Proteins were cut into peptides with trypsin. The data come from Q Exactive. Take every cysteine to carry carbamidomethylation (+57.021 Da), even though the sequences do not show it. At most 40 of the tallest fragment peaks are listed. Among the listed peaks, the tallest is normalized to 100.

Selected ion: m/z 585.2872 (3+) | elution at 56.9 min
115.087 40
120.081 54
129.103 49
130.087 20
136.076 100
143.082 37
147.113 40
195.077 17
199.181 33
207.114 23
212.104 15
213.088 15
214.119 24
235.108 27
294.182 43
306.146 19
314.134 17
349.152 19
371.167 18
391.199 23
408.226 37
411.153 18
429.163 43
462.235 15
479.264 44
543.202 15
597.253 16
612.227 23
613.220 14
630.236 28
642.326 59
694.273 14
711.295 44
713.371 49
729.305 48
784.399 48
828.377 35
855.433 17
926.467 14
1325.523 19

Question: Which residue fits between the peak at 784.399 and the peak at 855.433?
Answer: The spacing of 71.034 matches alanine (A), whose residue mass is 71.037.

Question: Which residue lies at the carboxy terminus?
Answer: That is lysine (K).

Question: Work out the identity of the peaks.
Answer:
mz,ion
136.076,Y immonium
642.326,y5
120.081,F immonium
129.103,y1-H2O
713.371,y6
729.305,b7
784.399,y7
479.264,y4
711.295,b7-H2O
429.163,internal PDTD
294.182,y2
147.113,y1
115.087,internal AA-CO
408.226,y3
143.082,internal AA
828.377,b8
630.236,b6
235.108,internal AY
214.119,internal AAA
391.199,y3-NH3
207.114,internal AY-CO
612.227,b6-H2O
130.087,y1-NH3
306.146,internal AAY
349.152,internal YAN
411.153,b4-NH3
855.433,y8
195.077,b2-NH3
314.134,internal PDT
212.104,b2
543.202,b5
213.088,internal PD
462.235,y4-NH3
926.467,y9
613.220,b6-NH3

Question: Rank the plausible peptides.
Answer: NPDTDSVVAAAAYANFK (99%)

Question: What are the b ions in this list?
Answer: b2, b5, b6, b7 and b8.

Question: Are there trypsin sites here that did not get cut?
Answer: None were missed.

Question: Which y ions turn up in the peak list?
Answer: y1, y2, y3, y4, y5, y6, y7, y8 and y9.

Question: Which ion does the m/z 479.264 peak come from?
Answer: The signal at m/z 479.264 is annotated y4: the last 4 residues (ANFK), charge 1+.